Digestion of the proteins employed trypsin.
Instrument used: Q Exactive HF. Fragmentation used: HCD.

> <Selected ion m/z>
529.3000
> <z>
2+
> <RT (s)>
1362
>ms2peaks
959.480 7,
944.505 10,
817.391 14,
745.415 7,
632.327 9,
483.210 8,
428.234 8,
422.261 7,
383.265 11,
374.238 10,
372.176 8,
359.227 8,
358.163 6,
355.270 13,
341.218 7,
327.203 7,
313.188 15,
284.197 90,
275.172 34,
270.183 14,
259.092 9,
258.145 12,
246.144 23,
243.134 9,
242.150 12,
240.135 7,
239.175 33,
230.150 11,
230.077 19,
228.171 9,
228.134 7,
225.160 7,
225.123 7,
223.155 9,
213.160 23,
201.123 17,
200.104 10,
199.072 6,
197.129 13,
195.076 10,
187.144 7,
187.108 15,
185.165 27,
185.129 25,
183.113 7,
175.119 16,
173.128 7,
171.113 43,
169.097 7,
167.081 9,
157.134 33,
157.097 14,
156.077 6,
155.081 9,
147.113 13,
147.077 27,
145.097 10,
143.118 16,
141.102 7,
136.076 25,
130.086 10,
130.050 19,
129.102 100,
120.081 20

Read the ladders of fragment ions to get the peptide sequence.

The uncharged mass of the precursor at m/z 529.3000 (2+) is 1056.585 Da.

y series, read from the C-terminus, starting from water plus a proton (19.018):
y1 147.077: +128.059 = Q
y2 275.172: +128.095 = K
y3 374.238: +99.066 = V
y5 632.327: +258.089 = a mass that would fit E + E
y6 745.415: +113.088 = L/I
y8 944.505: +199.090 = a gap that could be A + Q
Last y ion to MH+: 113.09 = L/I

b ladder, read from the N-terminal end, beginning with a proton (1.007):
b2 185.129: +184.122 = a gap that could be A + L/I
b3 313.188: +128.059 = Q

Between the cleavages of b 185.129 and y 944.505, by the precursor mass: 71.03 = A

These steps get as far as LAQL{258.089}VKQ, leaving the gaps open. Each L may be isoleucine.

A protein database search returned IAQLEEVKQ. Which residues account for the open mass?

258.089 Da is EE, whose residues add up to 258.085.
The peptide's calculated mass is 1056.582 Da.

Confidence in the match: almost certain, 99%
Peak labels: 275.17 -> y2 | 157.13 -> a2 | 147.08 -> y1 | 185.13 -> b2 | 130.05 -> y1-NH3 | 313.19 -> b3 | 258.15 -> y2-NH3 | 374.24 -> y3 | 944.51 -> y8 | 632.33 -> y5 | 372.18 -> int LEE | 428.23 -> y7-H2O(2+) | 745.42 -> y6 | 358.16 -> int EEV